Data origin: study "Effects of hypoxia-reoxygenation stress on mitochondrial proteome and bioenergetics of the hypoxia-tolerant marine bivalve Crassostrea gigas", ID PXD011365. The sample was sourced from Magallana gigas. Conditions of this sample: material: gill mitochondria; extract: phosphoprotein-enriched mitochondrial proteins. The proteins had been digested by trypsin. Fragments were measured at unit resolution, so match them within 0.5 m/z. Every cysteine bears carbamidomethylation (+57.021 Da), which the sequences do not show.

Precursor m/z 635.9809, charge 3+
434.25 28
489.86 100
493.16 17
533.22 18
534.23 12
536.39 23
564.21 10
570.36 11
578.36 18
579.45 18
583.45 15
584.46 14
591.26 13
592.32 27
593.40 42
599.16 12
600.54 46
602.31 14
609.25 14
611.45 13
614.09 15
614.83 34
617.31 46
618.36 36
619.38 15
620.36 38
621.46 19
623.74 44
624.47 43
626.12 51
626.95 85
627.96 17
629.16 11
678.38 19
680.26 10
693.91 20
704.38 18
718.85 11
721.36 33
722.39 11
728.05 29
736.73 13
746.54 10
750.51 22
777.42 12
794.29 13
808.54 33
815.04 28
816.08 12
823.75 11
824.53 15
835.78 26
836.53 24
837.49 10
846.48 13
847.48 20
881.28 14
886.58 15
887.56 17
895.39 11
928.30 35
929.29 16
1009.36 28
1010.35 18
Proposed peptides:
#1 VIRETENDDLTSVMQR (99%)
Mods: none
Chemical formula: C77H132N24O30S
Monoisotopic mass: 1904.9262 Da
Mass error: -2.8 ppm
Explained intensity: 14%
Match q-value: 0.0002
Neutral mass: 1904.921 Da
Stretches of unproven order: V1-I2, R3-L10, M14-R16
Peak identities: 434.25 [y3]; 533.22 [y4]; 593.40 [b10^2]; 620.36 [y5]; 621.46 [y5+i]; 721.36 [y6]; 722.39 [y6+i]; 847.48 [y14^2]